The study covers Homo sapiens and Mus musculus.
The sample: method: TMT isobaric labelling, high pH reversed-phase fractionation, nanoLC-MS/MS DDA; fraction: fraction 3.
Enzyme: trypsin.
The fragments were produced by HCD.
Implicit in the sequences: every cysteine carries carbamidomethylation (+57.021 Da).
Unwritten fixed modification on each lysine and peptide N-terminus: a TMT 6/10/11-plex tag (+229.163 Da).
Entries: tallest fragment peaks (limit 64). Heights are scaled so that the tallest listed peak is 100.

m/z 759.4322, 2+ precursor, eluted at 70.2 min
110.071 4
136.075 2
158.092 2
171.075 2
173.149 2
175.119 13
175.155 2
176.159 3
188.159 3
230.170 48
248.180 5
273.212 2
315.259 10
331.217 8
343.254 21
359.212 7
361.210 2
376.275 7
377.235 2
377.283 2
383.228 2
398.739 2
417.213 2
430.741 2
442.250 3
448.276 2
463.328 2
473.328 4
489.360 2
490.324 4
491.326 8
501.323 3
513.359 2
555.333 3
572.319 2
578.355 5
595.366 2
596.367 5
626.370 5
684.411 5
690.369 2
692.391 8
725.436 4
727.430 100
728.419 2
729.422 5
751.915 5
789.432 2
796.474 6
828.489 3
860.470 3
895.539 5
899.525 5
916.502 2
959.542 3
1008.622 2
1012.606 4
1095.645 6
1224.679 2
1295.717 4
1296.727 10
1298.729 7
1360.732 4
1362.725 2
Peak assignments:
* 175.119 = y1 +R
* 729.422 = y7
* 828.489 = y8 +V
* 899.525 = y9 +A
* 1012.606 = y10 +L
* 359.212 = b1 +E
* 690.369 = b4 +M[Oxidation]LA
* 789.432 = b5 +V
* 860.470 = b6 +A
* 959.542 = b7 +V
* 158.092 = y1-NH3
* 1095.645 = y11-CH4SO
* 442.250 = b2-CH4SO
* 555.333 = b3-CH4SO
* 626.370 = b4-CH4SO
* 725.436 = b5-CH4SO
* 796.474 = b6-CH4SO
* 895.539 = b7-CH4SO
* 1008.622 = b8-CH4SO
* 331.217 = a1
* 727.430 = precursor-CH4SO++
* 230.170 = whole tag
First choice: EM[Oxidation]LAVAVLAAER
Confidence: fairly high, 90%
Mods: oxidation on M2; Explained intensity: 58%; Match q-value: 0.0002; Protein match: Golgi-resident adenosine 3',5'-bisphosphate 3'-phosphatase (Bpnt2, Q80V26); Location: 63-74; Protein's organism: Mus musculus; Precursor neutral mass: 1516.850 Da; Order taken from the database: L8-E11